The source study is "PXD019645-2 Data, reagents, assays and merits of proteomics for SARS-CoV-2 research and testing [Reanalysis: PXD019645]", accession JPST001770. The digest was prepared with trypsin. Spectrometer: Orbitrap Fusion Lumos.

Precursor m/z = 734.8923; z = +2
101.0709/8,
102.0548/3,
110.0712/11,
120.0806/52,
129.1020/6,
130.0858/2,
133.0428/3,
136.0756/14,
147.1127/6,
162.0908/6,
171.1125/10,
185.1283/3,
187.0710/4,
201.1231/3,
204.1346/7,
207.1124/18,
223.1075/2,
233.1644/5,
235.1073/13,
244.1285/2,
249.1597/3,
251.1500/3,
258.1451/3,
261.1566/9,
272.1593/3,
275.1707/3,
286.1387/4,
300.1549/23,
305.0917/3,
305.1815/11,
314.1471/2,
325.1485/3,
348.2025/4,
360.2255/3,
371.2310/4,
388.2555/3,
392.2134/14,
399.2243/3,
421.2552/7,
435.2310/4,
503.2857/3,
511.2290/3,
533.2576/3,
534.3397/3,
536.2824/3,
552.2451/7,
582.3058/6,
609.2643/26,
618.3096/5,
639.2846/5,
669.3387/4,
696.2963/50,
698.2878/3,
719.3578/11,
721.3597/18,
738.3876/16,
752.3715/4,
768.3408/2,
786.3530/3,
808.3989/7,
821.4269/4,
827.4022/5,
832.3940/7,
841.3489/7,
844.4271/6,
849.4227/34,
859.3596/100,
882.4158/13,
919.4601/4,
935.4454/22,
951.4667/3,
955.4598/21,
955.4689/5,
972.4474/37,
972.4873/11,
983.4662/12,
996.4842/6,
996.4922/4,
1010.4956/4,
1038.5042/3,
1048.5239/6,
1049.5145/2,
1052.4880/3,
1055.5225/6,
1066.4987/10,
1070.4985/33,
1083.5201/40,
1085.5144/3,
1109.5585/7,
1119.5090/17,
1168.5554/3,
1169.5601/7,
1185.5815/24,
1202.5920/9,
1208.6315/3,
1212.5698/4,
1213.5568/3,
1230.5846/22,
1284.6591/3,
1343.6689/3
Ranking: {"ALVHLGC(cam)VC(cam)VVNK": "90%"}
Modified residues: carbamidomethylation on C7 and carbamidomethylation on C9
Precursor mass error: +0.7 ppm
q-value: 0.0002
Precursor neutral mass: 1467.770 Da
Residues the ladder does not order: A1-L2, G6-C9
Matched peaks: 147.1127 [y1] | 261.1566 [y2] | 360.2255 [y3] | 935.4454 [y8] | 1048.5239 [y9] | 1185.5815 [y10] | 1284.6591 [y11] | 185.1283 [b2] | 421.2552 [b4] | 534.3397 [b5] | 1010.4956 [b9] | 1109.5585 [b10] | 1208.6315 [b11] | 129.1020 [y1-H2O] | 130.0858 [y1-NH3] | 244.1285 [y2-NH3] | 1168.5554 [y10-NH3] | 110.0712 [imm H] | 133.0428 [imm C(cam)]